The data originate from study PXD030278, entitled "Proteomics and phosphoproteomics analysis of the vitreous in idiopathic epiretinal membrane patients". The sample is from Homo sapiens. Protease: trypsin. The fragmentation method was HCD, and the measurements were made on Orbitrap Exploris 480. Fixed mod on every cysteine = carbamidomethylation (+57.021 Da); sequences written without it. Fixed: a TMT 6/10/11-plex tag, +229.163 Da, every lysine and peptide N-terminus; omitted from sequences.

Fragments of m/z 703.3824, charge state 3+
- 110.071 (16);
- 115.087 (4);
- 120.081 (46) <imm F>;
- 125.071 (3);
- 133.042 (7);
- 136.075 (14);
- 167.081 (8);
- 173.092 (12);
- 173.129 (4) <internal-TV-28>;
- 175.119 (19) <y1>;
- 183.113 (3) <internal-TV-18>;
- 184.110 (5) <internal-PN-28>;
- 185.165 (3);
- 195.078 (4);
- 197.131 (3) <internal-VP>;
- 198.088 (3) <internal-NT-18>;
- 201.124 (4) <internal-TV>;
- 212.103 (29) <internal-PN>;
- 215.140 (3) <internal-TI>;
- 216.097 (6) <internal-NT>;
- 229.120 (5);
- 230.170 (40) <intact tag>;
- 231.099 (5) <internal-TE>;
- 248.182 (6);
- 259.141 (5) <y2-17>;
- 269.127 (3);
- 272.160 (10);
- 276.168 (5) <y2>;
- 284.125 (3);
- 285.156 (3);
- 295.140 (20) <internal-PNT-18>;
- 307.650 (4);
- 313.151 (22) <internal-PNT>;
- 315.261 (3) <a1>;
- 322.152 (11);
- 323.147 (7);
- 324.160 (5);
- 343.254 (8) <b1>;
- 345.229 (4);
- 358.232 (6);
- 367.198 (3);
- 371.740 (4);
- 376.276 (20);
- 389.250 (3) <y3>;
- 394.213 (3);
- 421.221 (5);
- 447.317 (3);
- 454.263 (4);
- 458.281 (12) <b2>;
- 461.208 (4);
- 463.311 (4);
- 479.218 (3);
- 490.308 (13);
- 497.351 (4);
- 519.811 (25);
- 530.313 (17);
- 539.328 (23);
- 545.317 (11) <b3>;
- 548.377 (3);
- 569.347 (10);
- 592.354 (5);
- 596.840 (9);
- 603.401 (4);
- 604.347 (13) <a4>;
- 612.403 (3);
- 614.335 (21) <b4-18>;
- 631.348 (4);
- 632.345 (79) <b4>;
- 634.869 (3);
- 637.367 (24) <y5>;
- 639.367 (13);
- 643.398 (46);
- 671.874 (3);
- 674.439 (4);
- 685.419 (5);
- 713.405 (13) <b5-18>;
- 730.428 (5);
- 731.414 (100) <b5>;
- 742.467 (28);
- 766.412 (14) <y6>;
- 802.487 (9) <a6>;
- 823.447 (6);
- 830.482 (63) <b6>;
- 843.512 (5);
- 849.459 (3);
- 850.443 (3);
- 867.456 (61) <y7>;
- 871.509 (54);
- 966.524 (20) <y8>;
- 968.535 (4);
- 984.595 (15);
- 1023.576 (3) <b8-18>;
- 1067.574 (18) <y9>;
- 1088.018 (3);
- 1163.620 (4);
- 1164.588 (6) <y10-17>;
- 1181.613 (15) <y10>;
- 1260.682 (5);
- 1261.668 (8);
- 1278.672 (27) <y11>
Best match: LDSSVVPNTVTEFTITR
ID confidence: fairly high, 90%
Other candidates: none found
Modifications: only the fixed ones; Chemical formula: C90[13C]4H155N22[15N]O31; Mass error: -5.2 ppm; Backbone bonds with an ion: 15 of 16; Protein match: Tenascin-R (TNR, Q92752); Location: 906-922; Taxon: Homo sapiens